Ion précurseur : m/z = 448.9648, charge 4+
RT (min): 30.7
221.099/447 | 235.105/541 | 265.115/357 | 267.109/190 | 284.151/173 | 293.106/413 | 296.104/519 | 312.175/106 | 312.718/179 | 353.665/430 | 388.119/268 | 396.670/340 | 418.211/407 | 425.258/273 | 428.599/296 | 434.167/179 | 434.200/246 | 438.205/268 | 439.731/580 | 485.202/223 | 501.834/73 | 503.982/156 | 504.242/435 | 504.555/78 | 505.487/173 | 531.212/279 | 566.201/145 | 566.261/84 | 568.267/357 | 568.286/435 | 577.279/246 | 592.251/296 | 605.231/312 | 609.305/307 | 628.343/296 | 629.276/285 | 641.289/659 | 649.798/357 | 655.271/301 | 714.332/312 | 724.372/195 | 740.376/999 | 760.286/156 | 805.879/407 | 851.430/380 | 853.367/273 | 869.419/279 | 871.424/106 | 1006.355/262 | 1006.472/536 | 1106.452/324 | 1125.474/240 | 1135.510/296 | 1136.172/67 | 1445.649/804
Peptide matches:
- IAYFYEHENSNIHR	99%
PTMs: none
Error: -1.6 ppm
Explained intensity: 30%
Measured neutral mass: 1791.830 Da
Ion assignments: [(740.376, "y6"), (1445.649, "y11"), (641.289, "y10-NH3++"), (1006.472, "y8"), (568.267, "y9++"), (649.798, "y10++"), (714.332, "y11-H2O++"), (609.305, "y5-NH3"), (1135.510, "y9"), (869.419, "y7"), (425.258, "y3"), (312.175, "y2")]

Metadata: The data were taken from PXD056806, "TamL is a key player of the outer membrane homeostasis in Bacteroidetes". Source species: Flavobacterium johnsoniae. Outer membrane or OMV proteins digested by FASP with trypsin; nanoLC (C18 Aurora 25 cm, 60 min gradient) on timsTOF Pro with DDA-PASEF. Experimental condition: medium: CYE medium. Enzymatic digestion was performed using trypsin. Data were collected on timsTOF Pro.